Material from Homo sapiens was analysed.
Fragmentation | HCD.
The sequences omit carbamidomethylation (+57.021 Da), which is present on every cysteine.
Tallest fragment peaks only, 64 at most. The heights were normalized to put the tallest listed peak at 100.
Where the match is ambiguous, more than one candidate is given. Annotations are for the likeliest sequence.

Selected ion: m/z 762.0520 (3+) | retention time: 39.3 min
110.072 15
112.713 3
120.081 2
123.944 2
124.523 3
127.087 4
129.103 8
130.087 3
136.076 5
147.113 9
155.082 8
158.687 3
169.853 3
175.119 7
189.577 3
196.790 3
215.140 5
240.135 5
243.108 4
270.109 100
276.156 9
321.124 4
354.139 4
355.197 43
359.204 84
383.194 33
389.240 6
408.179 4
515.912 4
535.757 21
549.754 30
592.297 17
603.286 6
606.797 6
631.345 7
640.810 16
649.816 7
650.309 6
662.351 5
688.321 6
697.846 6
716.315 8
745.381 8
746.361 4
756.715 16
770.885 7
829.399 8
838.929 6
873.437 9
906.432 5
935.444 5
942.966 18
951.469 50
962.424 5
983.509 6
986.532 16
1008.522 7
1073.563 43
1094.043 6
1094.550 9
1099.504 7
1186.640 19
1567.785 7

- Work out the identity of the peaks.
  110.072 -> imm. H, 127.087 -> a2, 129.103 -> y1-H2O, 130.087 -> y1-NH3, 147.113 -> y1, 155.082 -> b2, 243.108 -> int(QN), 270.109 -> b3, 276.156 -> y2, 355.197 -> a4, 383.194 -> b4, 389.240 -> y3, 549.754 -> b10++, 631.345 -> y5, 640.810 -> b12-H2O++, 649.816 -> b12++, 662.351 -> y11++, 697.846 -> b13-NH3++, 716.315 -> int(PEHTNH), 745.381 -> y6, 829.399 -> b8-H2O, 873.437 -> y7, 942.966 -> y16-NH3++, 951.469 -> y16++, 986.532 -> y8, 1073.563 -> y9, 1094.043 -> y19++, 1094.550 -> y19++ M+1, 1186.640 -> y10

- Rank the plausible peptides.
  PGDLPEHTNHLSLQNNQLEK
How sure: 99%

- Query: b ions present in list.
  b2, b3, b4, b10 and b12.

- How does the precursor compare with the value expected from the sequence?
  The error is +4.3 ppm, given a calculated m/z of 762.0487.

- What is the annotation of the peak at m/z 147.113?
  Assignment for m/z 147.113: y1, i.e. the last residue (K), charge 1+.

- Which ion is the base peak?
  Ion b3 is the peak at m/z 270.109: the first 3 residues (PGD), charge 1+.